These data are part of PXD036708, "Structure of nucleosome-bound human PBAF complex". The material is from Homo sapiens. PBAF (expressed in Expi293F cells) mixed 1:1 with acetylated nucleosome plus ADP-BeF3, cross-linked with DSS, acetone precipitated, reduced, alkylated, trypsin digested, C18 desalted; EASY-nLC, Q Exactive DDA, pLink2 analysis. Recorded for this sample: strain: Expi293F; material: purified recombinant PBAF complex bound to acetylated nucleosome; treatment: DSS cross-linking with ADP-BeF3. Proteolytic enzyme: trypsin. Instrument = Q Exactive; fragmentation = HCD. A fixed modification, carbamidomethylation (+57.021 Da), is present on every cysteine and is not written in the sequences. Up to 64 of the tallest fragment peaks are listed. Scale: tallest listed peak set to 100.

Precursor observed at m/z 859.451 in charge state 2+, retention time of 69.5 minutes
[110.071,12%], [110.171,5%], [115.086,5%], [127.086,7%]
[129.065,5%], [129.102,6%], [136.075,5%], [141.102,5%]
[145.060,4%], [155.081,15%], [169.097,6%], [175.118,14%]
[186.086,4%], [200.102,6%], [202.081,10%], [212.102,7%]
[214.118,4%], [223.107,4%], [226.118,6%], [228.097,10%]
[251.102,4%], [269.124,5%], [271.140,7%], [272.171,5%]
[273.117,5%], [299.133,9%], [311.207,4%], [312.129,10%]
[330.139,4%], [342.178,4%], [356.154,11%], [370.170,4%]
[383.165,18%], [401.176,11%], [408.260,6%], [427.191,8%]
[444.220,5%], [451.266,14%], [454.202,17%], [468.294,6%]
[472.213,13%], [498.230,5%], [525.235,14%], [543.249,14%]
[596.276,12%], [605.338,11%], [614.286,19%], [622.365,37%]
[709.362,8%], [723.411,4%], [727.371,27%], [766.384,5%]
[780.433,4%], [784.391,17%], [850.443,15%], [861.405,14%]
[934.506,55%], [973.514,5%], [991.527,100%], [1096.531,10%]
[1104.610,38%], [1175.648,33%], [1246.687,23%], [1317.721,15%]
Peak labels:
- y1, 175.118
- y4, 468.294
- y6, 622.365
- y7, 723.411
- y8, 780.433
- y10, 934.506
- y11, 991.527
- y12, 1104.610
- y13, 1175.648
- y14, 1246.687
- y15, 1317.721
- b2, 145.060
- b3, 202.081
- b4, 273.117
- b5, 330.139
- b6, 401.176
- b7, 472.213
- b8, 543.249
- b9, 614.286
- b10, 727.371
- b11, 784.391
- b15, 1096.531
- y4-NH3, 451.266
- y6-NH3, 605.338
- y11-H2O, 973.514
- b5-H2O, 312.129
- b6-H2O, 383.165
- b7-H2O, 454.202
- b8-H2O, 525.235
- b9-H2O, 596.276
- b10-H2O, 709.362
- b11-H2O, 766.384
- a7, 444.220
- parent-H2O^2+, 850.443
- GP-CO internal, 127.086
- GA internal, 129.065
- GP internal, 155.081
- GGA internal, 186.086
- AGA internal, 200.102
- GPG internal, 212.102
- AAA internal, 214.118
- GPGG internal, 269.124
- AGAA internal, 271.140
Likeliest peptide: SGGAGAAAALGPGGTPGPPVR
Estimated confidence: very high, 99%
Modified residues: none; Theoretical neutral mass: 1716.8907 Da; Explained intensity: 83%; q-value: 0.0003; Protein's organism: Homo sapiens; Cleavage: one end was not made by the enzyme; Order not fixed by the main ion series: S1-G2, P12-G13, P16-G17, P18-V20